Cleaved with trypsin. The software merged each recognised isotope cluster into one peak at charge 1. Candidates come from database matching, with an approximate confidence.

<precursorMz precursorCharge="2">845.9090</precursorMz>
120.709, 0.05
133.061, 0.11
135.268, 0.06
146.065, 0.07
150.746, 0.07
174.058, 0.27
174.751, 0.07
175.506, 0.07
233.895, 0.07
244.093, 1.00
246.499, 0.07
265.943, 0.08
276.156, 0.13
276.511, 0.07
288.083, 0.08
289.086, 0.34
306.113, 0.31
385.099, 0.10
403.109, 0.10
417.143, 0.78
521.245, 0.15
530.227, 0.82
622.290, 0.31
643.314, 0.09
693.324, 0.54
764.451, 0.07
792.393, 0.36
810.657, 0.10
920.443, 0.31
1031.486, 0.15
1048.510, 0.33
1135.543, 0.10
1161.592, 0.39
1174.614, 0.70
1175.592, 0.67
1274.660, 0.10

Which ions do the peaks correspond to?
276.16	y2 +EK
521.25	y4 +NM
622.29	y5 +T
693.32	y6 +A
792.39	y7 +V
920.44	y8 +Q
1048.51	y9 +Q
1161.59	y10 +L
174.06	b1 +[Acetyl]-M
289.09	b2 +D
417.14	b3 +Q
530.23	b4 +L
643.31	b5 +L
1031.49	y9-NH3
146.07	a1
244.09	int DQ

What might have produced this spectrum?
- [Acetyl]-MDQLLQQVATNMEK (confidence 99%)

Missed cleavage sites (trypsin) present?
None were missed.

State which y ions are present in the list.
y2, y4, y5, y6, y7, y8, y9 and y10.

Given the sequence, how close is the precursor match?
A theoretical m/z of 845.9106 puts the error at -1.9 ppm.